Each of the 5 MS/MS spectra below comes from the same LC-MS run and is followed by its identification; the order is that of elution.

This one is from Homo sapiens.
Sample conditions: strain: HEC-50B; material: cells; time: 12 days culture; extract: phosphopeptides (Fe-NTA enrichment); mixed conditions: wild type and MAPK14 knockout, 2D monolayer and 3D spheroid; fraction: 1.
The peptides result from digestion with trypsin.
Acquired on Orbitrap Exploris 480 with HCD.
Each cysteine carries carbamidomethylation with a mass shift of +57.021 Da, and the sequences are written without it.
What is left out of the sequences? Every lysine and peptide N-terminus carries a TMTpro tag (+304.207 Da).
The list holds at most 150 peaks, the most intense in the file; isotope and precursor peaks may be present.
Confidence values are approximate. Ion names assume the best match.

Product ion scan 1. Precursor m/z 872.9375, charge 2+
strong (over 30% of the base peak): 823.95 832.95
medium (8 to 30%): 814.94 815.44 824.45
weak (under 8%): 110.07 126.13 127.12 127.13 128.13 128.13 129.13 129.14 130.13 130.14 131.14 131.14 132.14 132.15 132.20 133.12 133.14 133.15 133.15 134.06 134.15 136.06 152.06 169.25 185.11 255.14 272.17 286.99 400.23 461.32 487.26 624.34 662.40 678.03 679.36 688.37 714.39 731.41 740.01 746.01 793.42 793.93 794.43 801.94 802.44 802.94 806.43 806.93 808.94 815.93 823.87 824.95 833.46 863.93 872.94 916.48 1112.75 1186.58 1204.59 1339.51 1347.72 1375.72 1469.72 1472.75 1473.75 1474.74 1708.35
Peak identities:
272.17  y(2)
400.23  y(3)
487.26  y(4)
714.39  y(6)
815.44  y(7)
916.48  y(8)
461.32  b(1)
255.14  y(2)-NH3
1186.58  y(11)-H3PO4
731.41  b(4)-H3PO4
624.34  b(9)-H3PO4(2+)
1375.72  b(10)-H3PO4
688.37  b(10)-H3PO4(2+)
823.95  parent-H3PO4(2+)
863.93  parent-H2O(2+)
872.94  parent(2+)
126.13  tag reporter
127.12  tag reporter
127.13  tag reporter
128.13  tag reporter
128.13  tag reporter
129.13  tag reporter
129.14  tag reporter
130.13  tag reporter
130.14  tag reporter
131.14  tag reporter
131.14  tag reporter
132.14  tag reporter
132.15  tag reporter
133.14  tag reporter
133.15  tag reporter
133.15  tag reporter
134.15  tag reporter
824.45  parent-H3PO4(2+) isotope
824.95  parent-H3PO4(2+) 2nd isotope
Ranked matches:
  RSNS[Phospho]TTQVSQPR: 85%
  RS[Phospho]NSTTQVSQPR: 15%
Positional isomers that this scan does not fully resolve.
Calculated mass: 1743.8590 Da | Precursor error: +0.8 ppm | Bond coverage: 7 of 11

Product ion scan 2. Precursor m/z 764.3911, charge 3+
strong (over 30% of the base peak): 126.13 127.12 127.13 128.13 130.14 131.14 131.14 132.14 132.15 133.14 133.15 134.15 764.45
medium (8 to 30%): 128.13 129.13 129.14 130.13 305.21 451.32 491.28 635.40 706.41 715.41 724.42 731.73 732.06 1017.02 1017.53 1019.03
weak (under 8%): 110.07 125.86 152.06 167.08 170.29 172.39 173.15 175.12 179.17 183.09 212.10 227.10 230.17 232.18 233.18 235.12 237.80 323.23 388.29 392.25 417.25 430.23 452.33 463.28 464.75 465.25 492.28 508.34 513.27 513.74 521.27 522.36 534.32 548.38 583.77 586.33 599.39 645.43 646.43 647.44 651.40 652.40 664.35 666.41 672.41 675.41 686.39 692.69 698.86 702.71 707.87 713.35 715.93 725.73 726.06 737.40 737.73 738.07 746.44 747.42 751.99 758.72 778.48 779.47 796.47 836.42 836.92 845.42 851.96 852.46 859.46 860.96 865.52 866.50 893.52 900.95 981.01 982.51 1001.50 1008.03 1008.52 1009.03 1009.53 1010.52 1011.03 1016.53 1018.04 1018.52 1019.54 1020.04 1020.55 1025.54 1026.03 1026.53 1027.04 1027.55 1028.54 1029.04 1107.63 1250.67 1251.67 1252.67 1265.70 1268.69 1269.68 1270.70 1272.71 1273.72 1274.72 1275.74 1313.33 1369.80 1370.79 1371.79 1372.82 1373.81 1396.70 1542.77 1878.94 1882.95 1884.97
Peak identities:
451.32  y(1)
522.36  y(2)
651.40  y(3)
779.47  y(4)
866.50  y(5)
1107.63  y(7)
1265.70  y(9)
900.95  y(13)(2+)
491.28  b(2)
859.46  b(5)
430.23  b(5)(2+)
513.74  b(6)(2+)
713.35  b(10)(2+)
851.96  y(13)-H3PO4(2+)
464.75  b(6)-H3PO4(2+)
583.77  b(8)-H2O(2+)
664.35  b(10)-H3PO4(2+)
707.87  b(11)-H3PO4(2+)
1542.77  b(12)-H3PO4
836.42  b(13)-H3PO4(2+)
463.28  a(2)
731.73  parent-H3PO4(3+)
758.72  parent-NH3(3+)
305.21  cleaved tag
126.13  tag reporter
127.12  tag reporter
127.13  tag reporter
128.13  tag reporter
128.13  tag reporter
129.13  tag reporter
129.14  tag reporter
130.13  tag reporter
130.14  tag reporter
131.14  tag reporter
131.14  tag reporter
132.14  tag reporter
132.15  tag reporter
133.14  tag reporter
133.15  tag reporter
134.15  tag reporter
452.33  y(1) isotope
465.25  b(6)-H3PO4(2+) isotope
492.28  b(2) isotope
652.40  y(3) isotope
732.06  parent-H3PO4(3+) isotope
836.92  b(13)-H3PO4(2+) isotope
852.46  y(13)-H3PO4(2+) isotope
Ranked matches:
  GEPRDS[Phospho]GTLQSQEAK: 99%
Calculated mass: 2290.1452 Da | Precursor error: +2.8 ppm | Bond coverage: 9 of 14

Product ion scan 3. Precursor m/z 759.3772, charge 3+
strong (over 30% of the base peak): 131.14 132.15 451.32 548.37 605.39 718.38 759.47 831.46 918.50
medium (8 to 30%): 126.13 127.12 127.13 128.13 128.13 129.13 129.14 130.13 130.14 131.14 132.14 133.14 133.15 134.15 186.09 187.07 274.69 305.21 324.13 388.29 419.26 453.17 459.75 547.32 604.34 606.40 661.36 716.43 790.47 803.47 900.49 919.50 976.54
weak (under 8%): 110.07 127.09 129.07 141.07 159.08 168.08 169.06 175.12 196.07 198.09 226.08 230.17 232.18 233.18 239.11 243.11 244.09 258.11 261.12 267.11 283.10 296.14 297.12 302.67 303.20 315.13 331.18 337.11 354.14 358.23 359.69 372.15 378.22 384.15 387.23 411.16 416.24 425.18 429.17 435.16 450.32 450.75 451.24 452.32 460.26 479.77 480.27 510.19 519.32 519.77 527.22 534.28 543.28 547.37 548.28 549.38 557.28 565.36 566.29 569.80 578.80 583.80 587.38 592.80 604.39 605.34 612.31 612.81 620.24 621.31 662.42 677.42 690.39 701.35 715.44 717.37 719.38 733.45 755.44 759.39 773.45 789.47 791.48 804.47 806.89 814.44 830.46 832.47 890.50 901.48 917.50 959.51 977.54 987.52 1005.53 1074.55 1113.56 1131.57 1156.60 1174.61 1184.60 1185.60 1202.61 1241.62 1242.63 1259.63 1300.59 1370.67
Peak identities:
451.32  y(1)
548.37  y(2)
274.69  y(2)(2+)
605.39  y(3)
303.20  y(3)(2+)
733.45  y(4)
790.47  y(5)
976.54  y(7)
419.26  b(1)
547.32  b(2)
604.34  b(3)
661.36  b(4)
718.38  b(5)
831.46  b(6)
918.50  b(7)
1005.53  b(8)
1300.59  b(11)
587.38  y(3)-H2O
715.44  y(4)-H2O
716.43  y(4)-NH3
773.45  y(5)-NH3
387.23  y(5)-NH3(2+)
959.51  y(7)-NH3
479.77  y(7)-H2O(2+)
701.35  b(5)-NH3
814.44  b(6)-NH3
900.49  b(7)-H2O
987.52  b(8)-H2O
1074.55  b(9)-H3PO4
1131.57  b(10)-H3PO4
1202.61  b(11)-H3PO4
1259.63  b(12)-H3PO4
519.32  a(2)
690.39  a(5)
803.47  a(6)
890.50  a(7)
977.54  a(8)
129.07  int. GA
159.08  int. GE-CO
169.06  int. GE-H2O
186.09  int. QG
187.07  int. GE
226.08  int. GEG-H2O
243.11  int. QGG
244.09  int. GEG
258.11  int. AGE
297.12  int. EGQ-H2O
315.13  int. EGQ
372.15  int. GEGQ
305.21  cleaved tag
126.13  tag reporter
127.12  tag reporter
127.13  tag reporter
128.13  tag reporter
128.13  tag reporter
129.13  tag reporter
129.14  tag reporter
130.13  tag reporter
130.14  tag reporter
131.14  tag reporter
131.14  tag reporter
132.14  tag reporter
132.15  tag reporter
133.14  tag reporter
133.15  tag reporter
134.15  tag reporter
452.32  y(1) isotope
480.27  y(7)-H2O(2+) isotope
549.38  y(2) isotope
605.34  b(3) isotope
606.40  y(3) isotope
719.38  b(5) isotope
791.48  y(5) isotope
804.47  a(6) isotope
832.47  b(6) isotope
919.50  b(7) isotope
Ranked matches:
  NQGGGLSSS[Phospho]GAGEGQGPK: 98%
Calculated mass: 2275.1091 Da | Precursor error: +0.3 ppm | Bond coverage: 14 of 17

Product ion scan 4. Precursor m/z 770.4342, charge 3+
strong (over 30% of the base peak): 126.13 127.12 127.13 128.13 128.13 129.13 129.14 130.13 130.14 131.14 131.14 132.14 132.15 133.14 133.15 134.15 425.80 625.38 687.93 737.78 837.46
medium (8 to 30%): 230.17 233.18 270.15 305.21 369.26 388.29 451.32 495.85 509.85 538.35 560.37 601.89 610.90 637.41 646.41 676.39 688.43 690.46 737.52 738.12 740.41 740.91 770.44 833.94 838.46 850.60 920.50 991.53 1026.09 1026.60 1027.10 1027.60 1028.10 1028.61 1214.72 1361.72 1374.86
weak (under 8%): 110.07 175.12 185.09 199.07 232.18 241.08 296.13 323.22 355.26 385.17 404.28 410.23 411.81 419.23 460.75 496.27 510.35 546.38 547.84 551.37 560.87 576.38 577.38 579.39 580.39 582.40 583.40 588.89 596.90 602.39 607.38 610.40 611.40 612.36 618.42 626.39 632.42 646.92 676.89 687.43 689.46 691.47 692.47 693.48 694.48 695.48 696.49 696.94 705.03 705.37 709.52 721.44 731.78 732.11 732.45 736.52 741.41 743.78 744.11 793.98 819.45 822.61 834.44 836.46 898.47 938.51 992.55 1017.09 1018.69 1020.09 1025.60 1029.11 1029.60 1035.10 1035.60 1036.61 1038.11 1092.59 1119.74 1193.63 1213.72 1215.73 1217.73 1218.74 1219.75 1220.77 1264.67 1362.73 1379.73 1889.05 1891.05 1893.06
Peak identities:
451.32  y(1)
538.35  y(2)
625.38  y(3)
740.41  y(4)
837.46  y(5)
419.23  y(5)(2+)
737.52  b(1)
369.26  b(1)(2+)
850.60  b(2)
425.80  b(2)(2+)
1018.69  b(4)
509.85  b(4)(2+)
1119.74  b(5)
560.37  b(5)(2+)
610.90  b(6)(2+)
646.41  b(7)(2+)
607.38  y(3)-H2O
819.45  y(5)-H2O
410.23  y(5)-H2O(2+)
920.50  y(6)-H3PO4
460.75  y(6)-H3PO4(2+)
991.53  y(7)-H3PO4
496.27  y(7)-H3PO4(2+)
1092.59  y(8)-H3PO4
1193.63  y(9)-H3PO4
1264.67  y(10)-H3PO4
1361.72  y(11)-H3PO4
551.37  b(5)-H2O(2+)
601.89  b(6)-H2O(2+)
637.41  b(7)-H2O(2+)
1374.86  b(8)-H3PO4
687.93  b(8)-H3PO4(2+)
793.98  b(10)-H3PO4(2+)
709.52  a(1)
822.61  a(2)
737.78  parent-H3PO4(3+)
770.44  parent(3+)
270.15  int. PAT
305.21  cleaved tag
126.13  tag reporter
127.12  tag reporter
127.13  tag reporter
128.13  tag reporter
128.13  tag reporter
129.13  tag reporter
129.14  tag reporter
130.13  tag reporter
130.14  tag reporter
131.14  tag reporter
131.14  tag reporter
132.14  tag reporter
132.15  tag reporter
133.14  tag reporter
133.15  tag reporter
134.15  tag reporter
510.35  b(4)(2+) isotope
560.87  b(5)(2+) isotope
602.39  b(6)-H2O(2+) isotope
611.40  b(6)(2+) isotope
626.39  y(3) isotope
646.92  b(7)(2+) isotope
688.43  b(8)-H3PO4(2+) isotope
738.12  parent-H3PO4(3+) isotope
741.41  y(4) isotope
838.46  y(5) isotope
1362.73  y(11)-H3PO4 isotope
Ranked matches:
  KLPATTAT[Phospho]PDSSK: 99%
Calculated mass: 2308.2861 Da | Precursor error: -2.3 ppm | Bond coverage: 11 of 12

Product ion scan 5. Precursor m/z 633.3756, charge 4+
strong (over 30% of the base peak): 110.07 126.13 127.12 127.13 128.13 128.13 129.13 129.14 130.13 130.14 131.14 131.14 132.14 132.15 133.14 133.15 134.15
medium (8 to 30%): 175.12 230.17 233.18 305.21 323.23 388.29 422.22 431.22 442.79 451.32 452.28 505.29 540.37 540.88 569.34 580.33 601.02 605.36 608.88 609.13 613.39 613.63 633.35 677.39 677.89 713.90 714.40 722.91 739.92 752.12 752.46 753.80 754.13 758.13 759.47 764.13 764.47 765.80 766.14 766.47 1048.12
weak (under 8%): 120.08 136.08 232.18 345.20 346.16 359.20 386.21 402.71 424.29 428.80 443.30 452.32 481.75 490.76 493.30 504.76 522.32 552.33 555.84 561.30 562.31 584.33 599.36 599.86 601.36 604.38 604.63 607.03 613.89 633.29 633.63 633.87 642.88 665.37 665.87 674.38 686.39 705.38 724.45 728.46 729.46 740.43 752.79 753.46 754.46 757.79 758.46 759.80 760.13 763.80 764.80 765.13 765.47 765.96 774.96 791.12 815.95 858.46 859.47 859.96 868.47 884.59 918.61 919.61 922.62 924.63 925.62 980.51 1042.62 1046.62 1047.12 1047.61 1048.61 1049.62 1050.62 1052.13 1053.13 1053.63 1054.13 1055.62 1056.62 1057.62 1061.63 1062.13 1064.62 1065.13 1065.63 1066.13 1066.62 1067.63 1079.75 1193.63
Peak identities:
451.32  y(1)
1079.75  y(4)
540.37  y(4)(2+)
452.28  b(1)
884.59  b(2)
442.79  b(2)(2+)
555.84  b(4)(2+)
599.36  b(5)(2+)
642.88  b(6)(2+)
774.96  y(9)-H3PO4(2+)
677.39  b(7)-H3PO4(2+)
424.29  a(1)
608.88  parent-H3PO4(4+)
120.08  imm F
305.21  cleaved tag
126.13  tag reporter
127.12  tag reporter
127.13  tag reporter
128.13  tag reporter
128.13  tag reporter
129.13  tag reporter
129.14  tag reporter
130.13  tag reporter
130.14  tag reporter
131.14  tag reporter
131.14  tag reporter
132.14  tag reporter
132.15  tag reporter
133.14  tag reporter
133.15  tag reporter
134.15  tag reporter
443.30  b(2)(2+) isotope
452.32  y(1) isotope
540.88  y(4)(2+) isotope
599.86  b(5)(2+) isotope
609.13  parent-H3PO4(4+) isotope
677.89  b(7)-H3PO4(2+) isotope
Ranked matches:
  FKPESSS[Phospho]PVKK: 98%
Calculated mass: 2529.4714 Da | Precursor error: +0.7 ppm | Bond coverage: 7 of 10